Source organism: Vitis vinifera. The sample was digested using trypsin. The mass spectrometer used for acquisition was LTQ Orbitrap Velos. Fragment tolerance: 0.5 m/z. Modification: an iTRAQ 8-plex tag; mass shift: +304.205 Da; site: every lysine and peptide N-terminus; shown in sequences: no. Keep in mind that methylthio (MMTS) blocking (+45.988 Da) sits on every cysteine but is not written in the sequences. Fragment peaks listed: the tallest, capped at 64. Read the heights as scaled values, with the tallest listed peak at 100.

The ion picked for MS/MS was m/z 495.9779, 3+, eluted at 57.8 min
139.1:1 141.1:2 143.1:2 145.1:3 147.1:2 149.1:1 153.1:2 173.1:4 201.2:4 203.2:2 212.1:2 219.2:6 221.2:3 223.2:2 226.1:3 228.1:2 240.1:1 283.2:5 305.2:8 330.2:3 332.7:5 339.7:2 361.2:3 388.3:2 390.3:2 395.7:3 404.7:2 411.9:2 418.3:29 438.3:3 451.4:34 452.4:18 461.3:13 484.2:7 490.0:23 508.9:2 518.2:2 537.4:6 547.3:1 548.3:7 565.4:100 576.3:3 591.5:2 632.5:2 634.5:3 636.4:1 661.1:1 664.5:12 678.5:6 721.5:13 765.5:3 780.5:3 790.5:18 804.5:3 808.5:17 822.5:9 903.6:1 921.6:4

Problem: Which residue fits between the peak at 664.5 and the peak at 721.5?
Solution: For a gap of 57.0, the match is glycine (G), with residue mass 57.0.

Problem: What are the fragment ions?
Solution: 451.4 (y1), 226.1 (y1 2+), 678.5 (y3), 765.5 (y4), 822.5 (y5), 418.3 (b1), 664.5 (b3), 721.5 (b4), 361.2 (b4 2+), 808.5 (b5), 804.5 (y5-H2O), 790.5 (b5-H2O), 395.7 (b5-H2O 2+), 390.3 (a1), 537.4 (a2), 461.3 (y6 2+ or b6 2+), 565.4 (y2 or b2), 490.0 (p-H2O 3+)

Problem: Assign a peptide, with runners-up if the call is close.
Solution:
  LFVGSLNK - very strong, 99%

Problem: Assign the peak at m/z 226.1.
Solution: m/z 226.1 is y1 2+: the last residue (K), charge 2+.

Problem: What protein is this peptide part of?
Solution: Flowering time control protein FCA (VIT_05s0077g00710, F6H711), residues 211 to 218; it is shared, with other genes numbering 3.